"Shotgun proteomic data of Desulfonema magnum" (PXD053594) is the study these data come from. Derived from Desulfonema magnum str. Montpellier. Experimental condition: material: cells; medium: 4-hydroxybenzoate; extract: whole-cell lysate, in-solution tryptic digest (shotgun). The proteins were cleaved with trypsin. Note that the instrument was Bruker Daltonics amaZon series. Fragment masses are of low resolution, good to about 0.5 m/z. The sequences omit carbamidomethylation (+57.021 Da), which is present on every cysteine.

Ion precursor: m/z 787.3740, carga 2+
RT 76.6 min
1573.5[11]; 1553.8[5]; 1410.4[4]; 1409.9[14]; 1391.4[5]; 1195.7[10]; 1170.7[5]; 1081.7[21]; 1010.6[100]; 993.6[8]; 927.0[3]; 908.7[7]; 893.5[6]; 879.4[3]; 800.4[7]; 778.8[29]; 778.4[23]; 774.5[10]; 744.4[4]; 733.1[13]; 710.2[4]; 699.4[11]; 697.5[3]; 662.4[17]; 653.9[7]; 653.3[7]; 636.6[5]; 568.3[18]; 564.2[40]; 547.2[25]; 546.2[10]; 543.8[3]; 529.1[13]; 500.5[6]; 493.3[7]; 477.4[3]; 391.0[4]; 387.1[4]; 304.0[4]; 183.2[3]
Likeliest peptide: YSQNAPLTMYEEK
Match confidence: 99%
Elemental formula: C69H104N16O24S
Explained intensity: 64%
Cleavages seen: 7 of 12
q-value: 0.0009
Protein match: Fumarate hydratase class I (fumA, A0A975BU05)
Position in protein: 144-156
Observed mass: 1572.733 Da
Residues the ladder does not order: Y1-S2, P6-L7, Y10-K13
Labelled peaks:
y3-H2O	387.1
b4	493.3
b5-H2O	546.2
b5-NH3	547.2
b5	564.2
y4	568.3
y11++	662.4
y5	699.4
b7	774.5
p-H2O++	778.4
y6	800.4
y8-NH3	993.6
y8	1010.6
y9	1081.7
y10	1195.7